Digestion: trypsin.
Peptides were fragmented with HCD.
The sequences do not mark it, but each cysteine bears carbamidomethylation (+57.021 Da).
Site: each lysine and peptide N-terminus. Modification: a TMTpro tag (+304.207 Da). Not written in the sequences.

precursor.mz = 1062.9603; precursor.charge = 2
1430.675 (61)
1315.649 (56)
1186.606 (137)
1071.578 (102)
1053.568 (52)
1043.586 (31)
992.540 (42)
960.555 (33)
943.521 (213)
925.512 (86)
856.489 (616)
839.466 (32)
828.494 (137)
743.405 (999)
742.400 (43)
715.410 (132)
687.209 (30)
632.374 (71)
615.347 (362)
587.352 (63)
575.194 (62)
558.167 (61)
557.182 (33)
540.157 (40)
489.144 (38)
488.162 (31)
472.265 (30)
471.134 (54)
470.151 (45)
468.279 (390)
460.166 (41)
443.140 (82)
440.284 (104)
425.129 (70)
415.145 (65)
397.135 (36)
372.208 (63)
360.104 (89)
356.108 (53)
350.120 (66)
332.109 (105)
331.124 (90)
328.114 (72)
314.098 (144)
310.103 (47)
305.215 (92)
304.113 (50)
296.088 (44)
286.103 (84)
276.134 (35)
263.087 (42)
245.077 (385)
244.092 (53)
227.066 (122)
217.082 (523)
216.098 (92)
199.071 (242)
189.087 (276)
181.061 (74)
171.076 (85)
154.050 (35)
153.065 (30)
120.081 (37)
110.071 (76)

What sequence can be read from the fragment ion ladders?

Given a precursor m/z of 1062.9603 and a charge of 2+, the neutral mass equals 2123.906 Da.

Starting from a proton (1.007), the b series reads from the N-terminus:
b1 468.279: +467.272 = Y with the terminal +304.21
b2 615.347: +147.068 = F
b3 743.405: +128.058 = Q
b4 856.489: +113.084 = L/I
b5 943.521: +87.032 = S
b6 1071.578: +128.057 = Q
b7 1186.606: +115.028 = D
b8 1315.649: +129.043 = E
b9 1430.675: +115.026 = D
From: last b ion; to: whole peptide (MH+ - H2O); difference: 676.23 = an unread stretch

Putting the steps together: YFQLSQDED(676.23 Da). This is not a full sequence. L is written for L/I.

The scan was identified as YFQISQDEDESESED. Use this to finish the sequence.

ESESED accounts for the 676.23 gap (calc. 676.219).
The peptide's calculated mass is 2123.898 Da.

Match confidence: 0.99
Matched peaks: y2 at 263.087 | y3 at 350.120 | b1 at 468.279 | b2 at 615.347 | b3 at 743.405 | b4 at 856.489 | b5 at 943.521 | b6 at 1071.578 | b7 at 1186.606 | b8 at 1315.649 | b9 at 1430.675 | y2-H2O at 245.077 | y3-H2O at 332.109 | b4-NH3 at 839.466 | b5-H2O at 925.512 | b6-H2O at 1053.568 | a1 at 440.284 | a2 at 587.352 | a3 at 715.410 | a4 at 828.494 | a6 at 1043.586 | internal-ES-CO at 189.087 | internal-ES-H2O at 199.071 | internal-SQ at 216.098 | internal-ES at 217.082 | internal-QD at 244.092 | internal-FQ at 276.134 | internal-SES-H2O at 286.103 | internal-SES at 304.113 | internal-SQD at 331.124 | internal-DED at 360.104 | internal-SQDE at 460.166 | internal-QDED at 488.162 | internal-DEDE at 489.144 | immonium F at 120.081 | whole tag at 305.215